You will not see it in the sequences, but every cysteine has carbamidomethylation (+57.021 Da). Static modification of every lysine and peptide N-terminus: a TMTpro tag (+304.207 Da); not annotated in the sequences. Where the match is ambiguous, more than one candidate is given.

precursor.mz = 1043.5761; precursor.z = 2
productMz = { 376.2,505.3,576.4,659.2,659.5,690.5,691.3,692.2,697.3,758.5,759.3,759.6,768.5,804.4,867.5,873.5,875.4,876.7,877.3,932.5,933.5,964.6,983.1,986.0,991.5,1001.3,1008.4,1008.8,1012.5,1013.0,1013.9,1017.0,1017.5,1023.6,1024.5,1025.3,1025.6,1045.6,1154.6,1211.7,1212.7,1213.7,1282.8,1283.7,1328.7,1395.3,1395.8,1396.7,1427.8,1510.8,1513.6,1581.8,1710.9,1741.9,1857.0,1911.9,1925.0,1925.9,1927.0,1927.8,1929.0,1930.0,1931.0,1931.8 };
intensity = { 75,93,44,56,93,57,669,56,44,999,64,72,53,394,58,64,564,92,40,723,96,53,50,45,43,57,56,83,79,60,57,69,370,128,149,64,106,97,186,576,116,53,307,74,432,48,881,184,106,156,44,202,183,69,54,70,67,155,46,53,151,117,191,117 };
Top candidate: AEADLAGLPADVSQVAVR, 0.99
Modifications: only the fixed ones; Molecular formula: C84[13C]7H153N23[15N]2O30; Calculated monoisotopic mass: 2085.1391 Da; Share of listed intensity explained: 74%; Bonds covered: 13 of 17; From protein: Cobalt-precorrin-8x methylmutase (KY5_6083, A0A291QHB7); Protein positions: 26-43; Organism: Streptomyces formicae; Residues whose order the peaks leave open: P9-A10, S13-V15, A16-V17
Interpreted peaks:
376.2 → b1
505.3 → b2
576.4 → b3
659.5 → y6
691.3 → b4
692.2 → b4 iso1
758.5 → y7
804.4 → b5
873.5 → y8
875.4 → b6
932.5 → b7
933.5 → b7 iso1
1023.6 → y10-18
1024.5 → y10-17
1045.6 → b8
1154.6 → y11
1211.7 → y12
1212.7 → y12 iso1
1213.7 → b10
1282.8 → y13
1283.7 → y13 iso1
1328.7 → b11
1395.8 → y14
1396.7 → y14 iso1
1427.8 → b12
1510.8 → y15
1581.8 → y16
1710.9 → y17
1741.9 → b15
1911.9 → b17

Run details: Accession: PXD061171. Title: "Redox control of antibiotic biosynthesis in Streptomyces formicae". The sample analysed here came from Streptomyces formicae. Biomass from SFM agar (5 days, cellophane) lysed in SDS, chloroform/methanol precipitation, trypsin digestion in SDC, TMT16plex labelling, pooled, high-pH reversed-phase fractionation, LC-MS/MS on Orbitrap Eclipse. Experimental condition: material: whole-cell biomass; medium: SFM agar; time: 5 days growth. The peptides come from proteins digested with trypsin. Spectra from Orbitrap Eclipse, fragmentation method CID. Expect fragment mass errors of up to 0.5 m/z.